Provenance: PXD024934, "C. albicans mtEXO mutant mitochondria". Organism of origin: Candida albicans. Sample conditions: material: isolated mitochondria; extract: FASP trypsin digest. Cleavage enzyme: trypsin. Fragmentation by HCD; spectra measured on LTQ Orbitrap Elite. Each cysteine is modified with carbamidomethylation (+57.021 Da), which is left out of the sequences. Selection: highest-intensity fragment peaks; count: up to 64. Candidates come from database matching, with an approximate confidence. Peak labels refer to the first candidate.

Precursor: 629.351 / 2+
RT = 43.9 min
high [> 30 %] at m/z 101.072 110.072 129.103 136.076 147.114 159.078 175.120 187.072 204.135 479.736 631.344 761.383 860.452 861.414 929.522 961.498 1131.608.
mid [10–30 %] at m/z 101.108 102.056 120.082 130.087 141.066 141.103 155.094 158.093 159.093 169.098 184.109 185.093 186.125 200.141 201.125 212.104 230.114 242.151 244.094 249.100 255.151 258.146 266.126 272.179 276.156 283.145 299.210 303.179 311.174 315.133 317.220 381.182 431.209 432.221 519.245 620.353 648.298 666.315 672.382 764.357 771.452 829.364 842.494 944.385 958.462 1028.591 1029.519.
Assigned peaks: y1+ +R = 175.120, y6+ = 672.382, y7+ +V = 771.452, y8+ +A = 842.494, y9+ +S = 929.522, y10+ +V = 1028.591, b2+ +QT = 230.114, y1-NH3+ = 158.093, b2-H2O+ = 212.104, b3-H2O+ = 311.174, a1+ = 101.072, prec-H2O++ = 620.353
Best match: QTVSAVNAQAIR
Estimated probability: 99%
Modifications: none
Elemental formula: C52H92N18O18
Calculated mass: 1256.6837 Da
Explained intensity: 18%
Backbone bonds with an ion: 6 of 11
Protein: GYF domain-containing protein (CAALFM_C406680CA, A0A1D8PMM2)
Position in protein: 782-793
Protein's organism: Candida albicans